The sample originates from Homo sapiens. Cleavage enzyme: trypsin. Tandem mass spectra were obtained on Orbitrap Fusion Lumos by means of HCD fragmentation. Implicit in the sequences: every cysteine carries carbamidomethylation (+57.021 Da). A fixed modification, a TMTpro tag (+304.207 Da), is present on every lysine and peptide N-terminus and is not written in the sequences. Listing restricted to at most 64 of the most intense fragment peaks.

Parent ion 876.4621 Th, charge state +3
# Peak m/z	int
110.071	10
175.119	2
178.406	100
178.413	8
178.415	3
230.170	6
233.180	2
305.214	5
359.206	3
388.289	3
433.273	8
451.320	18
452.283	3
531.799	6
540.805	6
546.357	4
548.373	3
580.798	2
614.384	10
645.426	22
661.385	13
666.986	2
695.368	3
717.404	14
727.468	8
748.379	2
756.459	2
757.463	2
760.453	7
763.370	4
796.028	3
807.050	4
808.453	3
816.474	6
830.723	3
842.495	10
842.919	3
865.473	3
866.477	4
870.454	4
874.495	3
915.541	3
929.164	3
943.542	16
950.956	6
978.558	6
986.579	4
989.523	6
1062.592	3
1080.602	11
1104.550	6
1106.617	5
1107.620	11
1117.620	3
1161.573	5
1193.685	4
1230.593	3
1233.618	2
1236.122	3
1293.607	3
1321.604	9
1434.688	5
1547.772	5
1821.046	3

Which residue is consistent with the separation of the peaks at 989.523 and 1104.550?
The peaks are 115.027 apart, matching aspartate (D) with residue mass 115.027.

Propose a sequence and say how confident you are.
QLDVNDDGCILHTDLYK (firm)

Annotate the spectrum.
451.320 is y1, 943.542 is y5, 661.385 is b3, 1080.602 is y6, 110.071 is imm(H), 614.384 is y2, 842.495 is y4, 1321.604 is b9, 727.468 is y3, 433.273 is b1, 760.453 is b4, 989.523 is b6, 540.805 is y6²⁺, 531.799 is y6-H2O²⁺, 1104.550 is b7, 950.956 is b14²⁺, 1434.688 is b10, 1547.772 is b11, 305.214 is whole tag, 1161.573 is b8, 1193.685 is y7, 870.454 is parent-H2O³⁺, 546.357 is b2, 874.495 is b5, 1062.592 is y6-H2O, 1293.607 is a9, 842.919 is b12²⁺

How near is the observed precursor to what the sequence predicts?
The calculated m/z equals 876.4592; accordingly, the error equals +3.3 ppm.

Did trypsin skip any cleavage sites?
Missed sites: 0.